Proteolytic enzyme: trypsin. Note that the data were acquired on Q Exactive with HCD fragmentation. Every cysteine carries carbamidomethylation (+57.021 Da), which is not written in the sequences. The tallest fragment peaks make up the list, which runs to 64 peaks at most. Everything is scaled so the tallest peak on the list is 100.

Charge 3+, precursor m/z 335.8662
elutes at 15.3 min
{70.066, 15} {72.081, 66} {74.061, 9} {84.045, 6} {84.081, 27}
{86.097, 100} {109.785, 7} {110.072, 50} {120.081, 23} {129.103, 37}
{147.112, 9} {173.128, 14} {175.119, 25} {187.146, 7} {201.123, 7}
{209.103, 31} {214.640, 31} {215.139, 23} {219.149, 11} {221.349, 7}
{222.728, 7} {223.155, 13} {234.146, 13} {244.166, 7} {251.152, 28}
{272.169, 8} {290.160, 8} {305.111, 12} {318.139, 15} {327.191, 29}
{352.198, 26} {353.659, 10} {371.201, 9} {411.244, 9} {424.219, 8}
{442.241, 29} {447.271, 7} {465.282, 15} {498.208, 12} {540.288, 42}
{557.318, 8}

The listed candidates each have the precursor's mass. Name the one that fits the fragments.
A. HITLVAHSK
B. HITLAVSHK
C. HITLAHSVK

Pick A, HITLVAHSK. b and y ion matches: 8 for A, 6 for B and 5 for C.

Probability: 0.99
Ions assigned: imm(V) (72.08) | y1^2+ (74.06) | imm(K-NH3) (84.08) | imm(L/I) (86.10) | imm(H) (110.07) | y1-H2O (129.10) | y1 (147.11) | internal IT-CO (187.15) | internal AH (209.10) | internal IT (215.14) | a2 (223.16) | y2 (234.15) | b2 (251.15) | b3 (352.20) | y3 (371.20) | y4 (442.24) | b4-H2O (447.27) | b4 (465.28)